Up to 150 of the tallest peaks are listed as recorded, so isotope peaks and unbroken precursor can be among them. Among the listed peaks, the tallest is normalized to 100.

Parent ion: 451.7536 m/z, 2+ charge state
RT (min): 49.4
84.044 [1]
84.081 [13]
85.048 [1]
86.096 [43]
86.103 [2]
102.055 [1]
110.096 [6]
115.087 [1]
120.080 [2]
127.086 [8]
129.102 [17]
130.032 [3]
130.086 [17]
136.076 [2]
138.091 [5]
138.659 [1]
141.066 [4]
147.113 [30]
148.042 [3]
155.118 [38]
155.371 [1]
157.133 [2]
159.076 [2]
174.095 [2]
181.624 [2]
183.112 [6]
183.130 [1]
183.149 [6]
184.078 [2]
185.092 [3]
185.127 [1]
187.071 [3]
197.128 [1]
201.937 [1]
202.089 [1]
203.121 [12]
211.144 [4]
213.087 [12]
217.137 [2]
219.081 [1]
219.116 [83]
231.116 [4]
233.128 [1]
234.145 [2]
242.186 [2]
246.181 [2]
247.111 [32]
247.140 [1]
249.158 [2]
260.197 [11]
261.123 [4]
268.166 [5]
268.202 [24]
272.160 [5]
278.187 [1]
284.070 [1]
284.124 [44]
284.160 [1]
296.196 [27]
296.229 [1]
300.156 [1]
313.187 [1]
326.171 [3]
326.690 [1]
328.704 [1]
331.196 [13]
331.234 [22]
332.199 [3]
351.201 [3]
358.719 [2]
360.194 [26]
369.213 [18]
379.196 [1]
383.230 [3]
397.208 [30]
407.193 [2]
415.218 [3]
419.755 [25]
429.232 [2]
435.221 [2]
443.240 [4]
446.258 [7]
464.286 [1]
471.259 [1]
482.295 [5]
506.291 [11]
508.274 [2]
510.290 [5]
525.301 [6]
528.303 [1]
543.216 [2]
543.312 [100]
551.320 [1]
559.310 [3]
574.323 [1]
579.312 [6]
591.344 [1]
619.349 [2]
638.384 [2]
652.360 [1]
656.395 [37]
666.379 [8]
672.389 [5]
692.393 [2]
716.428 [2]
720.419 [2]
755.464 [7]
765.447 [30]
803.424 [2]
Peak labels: 147.113 = y(1)+ +K, 260.197 = y(2)+ +L, 331.234 = y(3)+ +A, 446.258 = y(4)+ +D, 543.312 = y(5)+ +P, 272.160 = y(5)++, 656.395 = y(6)+ +I, 328.704 = y(6)++, 755.464 = y(7)+ +V, 247.111 = b(2)+ +M[Oxidation]V, 360.194 = b(3)+ +I, 129.102 = y(1)-H2O+, 130.086 = y(1)-NH3+, 242.186 = y(2)-H2O+, 429.232 = y(4)-NH3+, 525.301 = y(5)-H2O+, 638.384 = y(6)-H2O+, 183.112 = b(2)-CH4SO+, 296.196 = b(3)-CH4SO+, 508.274 = b(5)-CH4SO+, 579.312 = b(6)-CH4SO+, 692.393 = b(7)-CH4SO+, 219.116 = a(2)+, 419.755 = p-CH4SO++, 443.240 = p-NH3++, 157.133 = AL-CO internal, 159.076 = DA-CO internal, 183.149 = IP-CO internal, 185.092 = PD-CO internal, 185.127 = AL internal, 187.071 = DA internal, 211.144 = IP internal, 213.087 = PD internal, 284.124 = PDA internal, 300.156 = DAL internal, 326.171 = IPD internal, 397.208 = IPDA internal, 84.081 = K-NH3 immonium, 86.096 = L/I immonium
Leading candidate: M[Oxidation]VIPDALK
How sure: 99%
Not ruled out: none
Modifications: oxidation on M1; Formula: C40H71N9O12S; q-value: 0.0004; Measured neutral mass: 901.493 Da; Residues the ladder does not order: none

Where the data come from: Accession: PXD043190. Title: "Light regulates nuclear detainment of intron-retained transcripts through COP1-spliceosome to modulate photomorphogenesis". Organism: Arabidopsis thaliana. The sample: genotype: DCS2 overexpression (YFP tag); treatment: immunoprecipitation bait DCS2 (YFP tag). Cleavage enzyme: trypsin. Spectra from Orbitrap Fusion, fragmentation method HCD.